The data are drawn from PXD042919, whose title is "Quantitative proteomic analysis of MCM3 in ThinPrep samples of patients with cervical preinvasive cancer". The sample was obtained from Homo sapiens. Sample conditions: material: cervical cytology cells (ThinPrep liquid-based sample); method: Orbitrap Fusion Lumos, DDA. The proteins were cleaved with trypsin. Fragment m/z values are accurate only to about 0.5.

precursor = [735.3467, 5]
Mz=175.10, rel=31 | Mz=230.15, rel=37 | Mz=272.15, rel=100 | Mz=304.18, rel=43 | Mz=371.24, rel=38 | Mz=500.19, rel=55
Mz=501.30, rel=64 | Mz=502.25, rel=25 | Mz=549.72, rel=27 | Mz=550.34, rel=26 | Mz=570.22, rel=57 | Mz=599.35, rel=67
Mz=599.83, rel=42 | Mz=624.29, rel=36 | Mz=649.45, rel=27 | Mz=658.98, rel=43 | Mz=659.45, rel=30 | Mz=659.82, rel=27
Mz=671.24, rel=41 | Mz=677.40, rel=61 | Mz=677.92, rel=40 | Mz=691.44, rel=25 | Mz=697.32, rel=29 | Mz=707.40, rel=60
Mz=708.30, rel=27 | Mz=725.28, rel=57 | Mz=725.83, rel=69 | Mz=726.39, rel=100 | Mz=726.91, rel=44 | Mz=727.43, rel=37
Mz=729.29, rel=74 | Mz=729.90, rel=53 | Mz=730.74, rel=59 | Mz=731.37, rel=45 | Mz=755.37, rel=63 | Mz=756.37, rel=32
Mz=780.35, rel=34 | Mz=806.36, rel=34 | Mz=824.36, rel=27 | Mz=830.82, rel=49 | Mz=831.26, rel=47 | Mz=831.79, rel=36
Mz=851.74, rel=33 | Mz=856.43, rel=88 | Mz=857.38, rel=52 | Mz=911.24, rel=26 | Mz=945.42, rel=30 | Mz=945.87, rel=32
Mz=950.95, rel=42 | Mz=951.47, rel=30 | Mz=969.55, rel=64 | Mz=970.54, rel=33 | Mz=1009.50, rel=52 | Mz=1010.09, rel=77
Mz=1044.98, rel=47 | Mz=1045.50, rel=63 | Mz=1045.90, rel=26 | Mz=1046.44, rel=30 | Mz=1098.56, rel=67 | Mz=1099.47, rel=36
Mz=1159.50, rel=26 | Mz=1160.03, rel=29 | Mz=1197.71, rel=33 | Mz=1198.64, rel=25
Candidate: AHQTGETVTGSGTQTQAGATQTVEQDSSHQTGRTSK - 90%
Mods: none
Elemental formula: C145H238N50O62
Calculated mass: 3671.7008 Da
Matched intensity: 11%
Cleavages seen: 7 of 35
From protein: Cornulin (CRNN, Q9UBG3)
Residues: 220-255
Measured neutral mass: 3671.697 Da
Order taken from the database: A1-E6, T9-Q14, T15-Q16, G18-Q30, T31-K36
Fragment assignments: {"y6": 649.45, "y19++": 1009.50, "y20++": 1044.98, "y22++": 1160.03, "b6": 624.29, "b7": 725.28, "b8": 824.36, "y20+++ or a7": 697.32}